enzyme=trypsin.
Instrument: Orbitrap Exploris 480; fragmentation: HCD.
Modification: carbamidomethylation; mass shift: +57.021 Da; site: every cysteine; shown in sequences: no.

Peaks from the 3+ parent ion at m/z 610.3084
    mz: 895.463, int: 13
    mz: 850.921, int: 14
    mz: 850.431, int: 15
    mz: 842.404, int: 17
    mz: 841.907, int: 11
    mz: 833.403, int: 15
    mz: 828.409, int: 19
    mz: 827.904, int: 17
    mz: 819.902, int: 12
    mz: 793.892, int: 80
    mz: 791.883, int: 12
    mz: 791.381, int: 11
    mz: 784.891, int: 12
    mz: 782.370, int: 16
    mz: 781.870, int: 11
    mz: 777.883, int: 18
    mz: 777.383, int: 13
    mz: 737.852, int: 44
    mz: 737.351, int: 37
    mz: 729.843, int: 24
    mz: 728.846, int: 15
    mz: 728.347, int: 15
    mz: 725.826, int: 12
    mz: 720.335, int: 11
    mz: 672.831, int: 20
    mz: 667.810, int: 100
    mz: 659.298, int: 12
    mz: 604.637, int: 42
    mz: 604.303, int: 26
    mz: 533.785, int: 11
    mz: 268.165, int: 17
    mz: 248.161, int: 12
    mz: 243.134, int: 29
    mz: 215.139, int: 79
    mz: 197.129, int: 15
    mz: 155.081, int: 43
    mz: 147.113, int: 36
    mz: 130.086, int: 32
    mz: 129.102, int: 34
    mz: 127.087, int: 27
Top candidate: ELLEYDLQQREAATK + a sodium ion in place of a proton (+21.982 Da) (site open)
Conf.: 0.90
Fragment assignments: y1 +K = 147.11, y2 +T = 248.16, y11^2 = 672.83, y12^2 +E = 737.35, y13^2 +L = 793.89, y14^2 +L = 850.43, b2 +EL = 243.13, b11^2 = 720.34, b13^2 +AA = 791.38, b14^2 +T = 841.91, y1-18 = 129.10, y1-17 = 130.09, y12-18^2 = 728.35, y12-17^2 = 728.85, y13-18^2 = 784.89, b13-18^2 = 782.37, a2 = 215.14, prec-18^3 = 604.30, prec-17^3 = 604.64, y12^2 iso1 = 737.85, b13^2 iso1 = 791.88, b14^2 iso1 = 842.40